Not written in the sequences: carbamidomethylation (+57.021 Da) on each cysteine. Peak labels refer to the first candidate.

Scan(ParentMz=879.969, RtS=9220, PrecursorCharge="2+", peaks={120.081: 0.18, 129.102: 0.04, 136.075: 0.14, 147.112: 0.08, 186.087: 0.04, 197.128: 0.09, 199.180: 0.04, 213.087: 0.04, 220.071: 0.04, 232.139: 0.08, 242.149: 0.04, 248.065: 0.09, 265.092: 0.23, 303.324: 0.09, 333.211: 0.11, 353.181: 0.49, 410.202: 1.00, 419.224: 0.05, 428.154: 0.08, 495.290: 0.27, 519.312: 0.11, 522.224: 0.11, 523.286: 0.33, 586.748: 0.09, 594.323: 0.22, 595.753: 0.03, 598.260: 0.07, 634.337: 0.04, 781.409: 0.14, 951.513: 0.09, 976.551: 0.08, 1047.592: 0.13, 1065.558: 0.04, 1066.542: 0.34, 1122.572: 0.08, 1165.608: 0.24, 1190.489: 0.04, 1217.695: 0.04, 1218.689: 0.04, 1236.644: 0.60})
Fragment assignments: imm(F) (120.08), y1-18 (129.10), y1 (147.11), int. QG (186.09), a2 (197.13), int. LQ (242.15), y3 (333.21), b3 (353.18), b4 (410.20), a5 (495.29), y5 (519.31), b5 (523.29), b6 (594.32), y6 (634.34), y7 (781.41), y9 (951.51), y10 (1066.54), y11 (1165.61), y12 (1236.64)
Peptide matches:
* [-17.0265]-QLQGIAVDAVFDSVSVK	0.99
Modifications: cyclisation to pyroglutamate on the N-terminus
Formula: C79H127N19O26
Explained intensity: 73%
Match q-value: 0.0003
Measured neutral mass: 1757.923 Da
Residues the ladder does not order: Q1-Q3, A9-V10, S13-V14, S15-V16

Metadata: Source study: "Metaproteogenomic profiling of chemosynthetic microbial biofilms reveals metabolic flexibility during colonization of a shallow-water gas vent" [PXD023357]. Sample details: organism: microbial mat metagenome (Epsilon- and Gammaproteobacteria); material: filamentous microbial biofilm; setting: shallow-water marine gas vent, about 3 m depth; extract: total protein, Laemmli buffer and urea, in-gel trypsin digest; method: label-free nanoLC-MS/MS, C18, Q Exactive HF, data-dependent acquisition. The peptides come from proteins digested with trypsin.